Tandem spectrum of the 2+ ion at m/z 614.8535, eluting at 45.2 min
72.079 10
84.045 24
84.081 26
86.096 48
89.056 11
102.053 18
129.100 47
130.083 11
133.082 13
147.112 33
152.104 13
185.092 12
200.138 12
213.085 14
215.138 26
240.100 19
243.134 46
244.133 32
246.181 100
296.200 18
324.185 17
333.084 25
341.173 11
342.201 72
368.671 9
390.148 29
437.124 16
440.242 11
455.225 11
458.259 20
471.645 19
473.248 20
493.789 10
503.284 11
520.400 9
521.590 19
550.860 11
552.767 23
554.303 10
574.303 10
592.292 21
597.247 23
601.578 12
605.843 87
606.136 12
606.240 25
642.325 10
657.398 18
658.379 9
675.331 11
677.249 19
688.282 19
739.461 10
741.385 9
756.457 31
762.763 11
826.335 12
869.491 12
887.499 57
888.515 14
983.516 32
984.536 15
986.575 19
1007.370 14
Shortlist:
1. ELVMVAKPDVK	0.99
Elemental formula: C55H97N13O16S
Calculated mass: 1227.6897 Da
Error: +2.2 ppm
Explained intensity: 59%
Cleavages seen: 7 of 10
From protein: Serine protease (HFX_6076, I3RAE3)
Measured neutral mass: 1227.692 Da
Order not fixed by the main ion series: E1-L2, A6-K7, P8-D9
Fragment assignments:
72.079 → imm. V
84.045 → imm. E-H2O
84.081 → imm. K-NH3
86.096 → imm. L/I
129.100 → y1-H2O
147.112 → y1
185.092 → internal PD-CO
200.138 → internal AK
213.085 → internal PD
215.138 → a2
243.134 → b2
246.181 → y2
324.185 → b3-H2O
342.201 → b3
440.242 → y4-H2O
455.225 → b4-H2O
458.259 → y4
473.248 → b4
493.789 → y9²⁺
554.303 → b5-H2O
605.843 → p-H2O²⁺
657.398 → y6
756.457 → y7
869.491 → y8-H2O
887.499 → y8
983.516 → b9
986.575 → y9

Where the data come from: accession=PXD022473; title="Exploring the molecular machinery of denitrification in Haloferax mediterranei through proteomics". Species sampled: Haloferax mediterranei ATCC 33500. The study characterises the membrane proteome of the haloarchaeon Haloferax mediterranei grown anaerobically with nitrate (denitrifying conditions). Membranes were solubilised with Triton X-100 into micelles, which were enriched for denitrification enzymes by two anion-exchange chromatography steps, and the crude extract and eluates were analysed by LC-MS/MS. Conditions of this sample: strain: R-4 (ATCC 33500); material: membrane fraction (detergent micelles); genotype: wild type; treatment: anaerobic with 50 mM nitrate (denitrifying); time: 6 days anaerobic incubation; medium: 20% salt water with 0.5% yeast extract; extract: Triton X-100 solubilised membrane proteins; method: reversed-phase peptide LC, positive ESI QTOF, Auto MS/MS. The enzyme used for digestion was trypsin. Peptides were fragmented with CID.